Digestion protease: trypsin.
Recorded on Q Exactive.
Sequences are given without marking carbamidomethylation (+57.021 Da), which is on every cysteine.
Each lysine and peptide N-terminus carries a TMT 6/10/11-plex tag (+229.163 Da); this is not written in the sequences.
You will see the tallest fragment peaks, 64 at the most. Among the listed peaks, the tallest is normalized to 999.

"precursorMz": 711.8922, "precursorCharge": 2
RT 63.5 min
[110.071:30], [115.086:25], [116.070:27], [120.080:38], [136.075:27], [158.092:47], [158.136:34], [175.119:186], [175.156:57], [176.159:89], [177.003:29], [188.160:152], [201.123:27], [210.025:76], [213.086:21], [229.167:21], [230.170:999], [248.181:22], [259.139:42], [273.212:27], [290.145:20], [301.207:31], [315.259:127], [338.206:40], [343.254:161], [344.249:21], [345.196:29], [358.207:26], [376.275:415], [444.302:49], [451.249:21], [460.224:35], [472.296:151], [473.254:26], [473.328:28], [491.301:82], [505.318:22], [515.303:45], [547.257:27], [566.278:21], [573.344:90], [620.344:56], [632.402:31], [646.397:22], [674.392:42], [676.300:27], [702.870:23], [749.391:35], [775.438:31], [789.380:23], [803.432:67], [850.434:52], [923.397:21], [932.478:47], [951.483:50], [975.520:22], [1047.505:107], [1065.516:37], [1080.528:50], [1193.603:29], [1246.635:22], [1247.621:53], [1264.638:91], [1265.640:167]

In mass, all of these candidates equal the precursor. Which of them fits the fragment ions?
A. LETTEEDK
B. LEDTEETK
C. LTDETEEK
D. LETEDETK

The answer is A, LETTEEDK.

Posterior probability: 99%
Assigned peaks: 230.170 -> tag ion; 376.275 -> y1; 343.254 -> b1; 472.296 -> b2; 315.259 -> a1; 1047.505 -> b7; 573.344 -> b3; 491.301 -> y2; 803.432 -> b5; 620.344 -> y3; 850.434 -> y5; 1080.528 -> y7; 951.483 -> y6; 444.302 -> a2; 932.478 -> b6; 674.392 -> b4; 749.391 -> y4; 775.438 -> a5; 646.397 -> a4